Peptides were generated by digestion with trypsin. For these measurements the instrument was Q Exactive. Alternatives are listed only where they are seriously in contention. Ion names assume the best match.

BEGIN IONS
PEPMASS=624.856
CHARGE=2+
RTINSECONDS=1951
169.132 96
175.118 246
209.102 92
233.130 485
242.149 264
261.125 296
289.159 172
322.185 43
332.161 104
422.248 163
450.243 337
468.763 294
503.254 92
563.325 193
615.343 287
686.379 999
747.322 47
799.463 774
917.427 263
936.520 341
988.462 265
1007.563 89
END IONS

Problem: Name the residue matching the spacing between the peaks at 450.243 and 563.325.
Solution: A difference of 113.082 is observed; it matches leucine or isoleucine (L/I), residue mass 113.084.

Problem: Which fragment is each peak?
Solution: 175.118 y1; 209.102 internal AH; 242.149 b3; 322.185 internal IAH; 422.248 a5; 450.243 b5; 468.763 y8++; 563.325 b6; 615.343 y5; 686.379 y6; 799.463 y7; 936.520 y8; 1007.563 y9

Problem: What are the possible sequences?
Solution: GAIAHIAPEITR
Assignment confidence: 0.99

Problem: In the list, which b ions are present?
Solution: b3, b5 and b6.

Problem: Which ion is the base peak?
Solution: The ion observed at m/z 686.379 is y6. It represents the last 6 residues (APEITR), charge 1+.

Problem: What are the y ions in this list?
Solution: y1, y5, y6, y7, y8 and y9.